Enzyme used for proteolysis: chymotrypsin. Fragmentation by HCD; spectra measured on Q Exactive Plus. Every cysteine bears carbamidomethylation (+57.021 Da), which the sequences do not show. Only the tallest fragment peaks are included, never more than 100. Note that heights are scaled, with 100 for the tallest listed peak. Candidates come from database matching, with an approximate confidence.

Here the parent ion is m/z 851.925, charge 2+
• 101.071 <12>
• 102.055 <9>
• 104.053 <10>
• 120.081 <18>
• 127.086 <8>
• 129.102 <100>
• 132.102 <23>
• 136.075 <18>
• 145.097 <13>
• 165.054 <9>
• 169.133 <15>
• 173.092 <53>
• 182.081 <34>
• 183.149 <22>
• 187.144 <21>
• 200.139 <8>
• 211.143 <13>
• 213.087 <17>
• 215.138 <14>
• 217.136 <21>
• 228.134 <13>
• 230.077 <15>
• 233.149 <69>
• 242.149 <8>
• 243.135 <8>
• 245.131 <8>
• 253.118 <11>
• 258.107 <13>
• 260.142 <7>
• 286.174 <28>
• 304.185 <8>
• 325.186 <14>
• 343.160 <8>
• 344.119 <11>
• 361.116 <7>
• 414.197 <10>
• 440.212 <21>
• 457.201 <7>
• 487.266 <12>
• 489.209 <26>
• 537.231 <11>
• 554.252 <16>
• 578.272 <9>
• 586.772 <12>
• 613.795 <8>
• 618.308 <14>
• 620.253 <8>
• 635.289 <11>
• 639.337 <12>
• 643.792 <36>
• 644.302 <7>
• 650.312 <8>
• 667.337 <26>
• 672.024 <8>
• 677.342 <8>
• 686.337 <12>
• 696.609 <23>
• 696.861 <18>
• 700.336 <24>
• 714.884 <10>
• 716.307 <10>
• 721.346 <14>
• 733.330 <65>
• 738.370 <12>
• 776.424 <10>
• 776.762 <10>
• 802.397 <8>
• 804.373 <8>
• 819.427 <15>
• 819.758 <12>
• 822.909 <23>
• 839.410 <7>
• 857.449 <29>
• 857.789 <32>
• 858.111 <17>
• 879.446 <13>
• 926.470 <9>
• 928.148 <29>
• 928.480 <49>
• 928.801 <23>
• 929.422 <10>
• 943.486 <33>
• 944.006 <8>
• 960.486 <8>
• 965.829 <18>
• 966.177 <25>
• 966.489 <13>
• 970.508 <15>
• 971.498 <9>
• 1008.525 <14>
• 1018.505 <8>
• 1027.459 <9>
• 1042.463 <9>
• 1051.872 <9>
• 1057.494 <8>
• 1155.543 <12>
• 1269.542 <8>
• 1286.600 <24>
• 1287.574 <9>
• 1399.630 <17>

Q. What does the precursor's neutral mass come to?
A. That works out to 1701.835 Da: (m/z − 1.00728) × 2.

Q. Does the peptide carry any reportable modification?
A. Modifications to report: none.

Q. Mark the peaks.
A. imm(M) (104.053), y1+ (132.102), y2-H2O+ (215.138), a2+ (217.136), y2+ (233.149), b2+ (245.131), y3-H2O+ (286.174), y3+ (304.185), internal PLN (325.186), internal LND (343.160), internal NDN (344.119), internal NMD (361.116), internal DNIA (414.197), internal DPLN (440.212), internal LNDN (457.201), b4+ (487.266), internal KNMD (489.209), internal PLNDN (554.252), b10++ (586.772), b5+ (618.308), b11-NH3++ (635.289), b11++ (643.792), internal PLNDNI (667.337), b12++ (700.336), b6-NH3+ (716.307), y13-NH3++ (721.346), b6+ (733.330), y9+ (970.508), b11-NH3+ (1269.542), b11+ (1286.600)

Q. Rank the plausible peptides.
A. LMKNMDPLNDNIATL (very high)

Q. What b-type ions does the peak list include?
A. b2, b4, b5, b6, b10, b11 and b12.

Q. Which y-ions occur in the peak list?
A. y1, y2, y3 and y9.

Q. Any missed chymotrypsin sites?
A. No cut occurred after L1 and L8, so the count is 2.

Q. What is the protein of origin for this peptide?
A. Myosin-9 (MYH9, P35579), residues 585 to 599.